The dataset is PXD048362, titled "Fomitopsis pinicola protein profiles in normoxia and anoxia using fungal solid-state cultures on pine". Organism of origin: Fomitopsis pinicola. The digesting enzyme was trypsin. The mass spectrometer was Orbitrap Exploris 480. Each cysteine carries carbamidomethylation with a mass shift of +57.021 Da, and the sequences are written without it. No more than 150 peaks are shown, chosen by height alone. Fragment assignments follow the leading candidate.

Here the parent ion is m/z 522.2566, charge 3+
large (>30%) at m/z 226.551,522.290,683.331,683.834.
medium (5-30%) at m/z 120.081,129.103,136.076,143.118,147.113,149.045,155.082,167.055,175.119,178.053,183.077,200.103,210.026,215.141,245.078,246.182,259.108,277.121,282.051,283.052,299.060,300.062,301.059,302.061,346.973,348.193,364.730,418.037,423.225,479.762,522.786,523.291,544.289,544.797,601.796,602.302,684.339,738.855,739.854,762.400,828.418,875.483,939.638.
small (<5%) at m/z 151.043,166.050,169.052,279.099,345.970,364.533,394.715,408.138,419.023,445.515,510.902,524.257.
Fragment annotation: 175.119 -> y1, 394.715 -> y6²⁺, 423.225 -> y7²⁺, 479.762 -> y8²⁺, 544.289 -> y9²⁺, 601.796 -> y10²⁺, 683.331 -> y11²⁺, 200.103 -> b2, 828.418 -> y7-NH3, 738.855 -> y12-NH3²⁺, 183.077 -> b2-NH3, 408.138 -> internal YDE, 136.076 -> imm Y, 602.302 -> y10²⁺ M+1, 683.834 -> y11²⁺ M+1, 684.339 -> y11²⁺ M+2
Top hit: AQYDEIGPSICRR
Posterior probability: 99%
Alternative assignments: n/a
Calculated monoisotopic mass: 1563.7464 Da; Precursor mass error: +1.0 ppm; Measured neutral mass: 1563.748 Da; Stretches of unproven order: A1-Q2, P8-R12